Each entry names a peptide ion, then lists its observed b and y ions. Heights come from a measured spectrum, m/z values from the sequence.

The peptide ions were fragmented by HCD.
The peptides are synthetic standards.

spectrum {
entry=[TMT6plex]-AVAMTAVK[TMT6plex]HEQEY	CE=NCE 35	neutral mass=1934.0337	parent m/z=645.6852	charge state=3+
182.081 10% = y1
301.207 11% = b1
400.276 15% = b2
439.182 2% = y3
471.313 28% = b3
531.775 2% = y6^2+
602.353 23% = b4
615.886 100% = b8^2+
684.415 16% = b9^2+
703.401 16% = b5
705.284 7% = y5
748.937 11% = b10^2+
774.438 18% = b6
812.966 1% = b11^2+
873.507 7% = b7
1062.542 4% = y6
}

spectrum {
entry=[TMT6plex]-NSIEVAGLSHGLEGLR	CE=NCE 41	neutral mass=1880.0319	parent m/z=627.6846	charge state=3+
175.119 25% = y1
288.203 2% = y2
344.213 10% = b1
345.224 22% = y3
391.219 18% = y7^2+
431.245 36% = b2
434.735 4% = y8^2+
474.267 8% = y4
519.788 2% = y10^2+
544.329 32% = b3
587.351 10% = y5
619.341 1% = b10^2+
644.373 65% = y6
647.851 2% = b11^2+
673.372 100% = b4
772.440 30% = b5
781.432 19% = y7
843.477 17% = b6
868.464 24% = y8
900.499 33% = b7
981.548 3% = y9
1013.583 5% = b8
1038.569 10% = y10
1100.615 4% = b9
1109.606 8% = y11
1208.675 2% = y12
1337.717 1% = y13
}

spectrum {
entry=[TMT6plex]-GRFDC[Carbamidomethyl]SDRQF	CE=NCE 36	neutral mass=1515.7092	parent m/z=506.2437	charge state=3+
166.086 20% = y1
222.150 11% = b2^2+
353.198 100% = b4^2+
433.213 11% = b5^2+
450.246 22% = y3
476.729 9% = b6^2+
534.242 62% = b7^2+
565.273 10% = y4
612.293 14% = b8^2+
652.305 24% = y5
812.336 50% = y6
927.362 9% = y7
1067.478 8% = b7
1074.431 6% = y8
}

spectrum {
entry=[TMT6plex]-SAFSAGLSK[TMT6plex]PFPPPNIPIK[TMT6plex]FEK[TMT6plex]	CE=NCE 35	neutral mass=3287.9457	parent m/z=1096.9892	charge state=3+
317.202 7% = b1
376.276 10% = y1
388.239 9% = b2
505.318 6% = y2
535.308 10% = b3
610.394 21% = y6^2+
622.340 7% = b4
652.387 8% = y3
654.390 61% = b9^2+
666.936 3% = y7^2+
693.377 7% = b5
702.916 9% = b10^2+
750.398 9% = b6
772.484 14% = y9^2+
776.450 100% = b11^2+
821.011 32% = y10^2+
824.977 12% = b12^2+
863.482 13% = b7
869.537 61% = y11^2+
873.503 3% = b13^2+
943.071 1% = y12^2+
950.514 11% = b8
979.051 13% = b15^2+
991.598 6% = y13^2+
1009.645 11% = y4
1035.593 10% = b16^2+
1122.729 3% = y5
1170.227 3% = y14^2+
1213.743 2% = y15^2+
1219.781 60% = y6
1298.795 2% = y17^2+
1307.772 20% = b9
1319.290 1% = b19^2+
1332.865 6% = y7
1377.830 2% = y19^2+
1404.825 3% = b10
1446.908 3% = y8
1457.346 1% = b21^2+
1543.961 15% = y9
1551.894 20% = b11
1641.014 20% = y10
1738.067 20% = y11
1885.135 1% = y12
1982.188 3% = y13
}

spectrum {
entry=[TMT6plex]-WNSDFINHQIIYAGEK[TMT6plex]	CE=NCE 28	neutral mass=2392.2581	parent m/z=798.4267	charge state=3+
376.276 10% = y1
416.250 1% = b1
505.318 5% = y2
562.340 35% = y3
622.307 24% = b8^2+
633.377 32% = y4
644.367 8% = y9^2+
686.336 100% = b9^2+
701.388 3% = y10^2+
732.351 11% = b4
742.878 74% = b10^2+
796.440 53% = y5
799.420 45% = b11^2+
831.464 5% = y12^2+
879.420 7% = b5
880.952 14% = b12^2+
909.524 42% = y6
916.470 10% = b13^2+
944.981 1% = b14^2+
992.504 8% = b6
1009.502 4% = b15^2+
1022.608 24% = y7
1106.547 16% = b7
1150.667 7% = y8
1243.606 4% = b8
}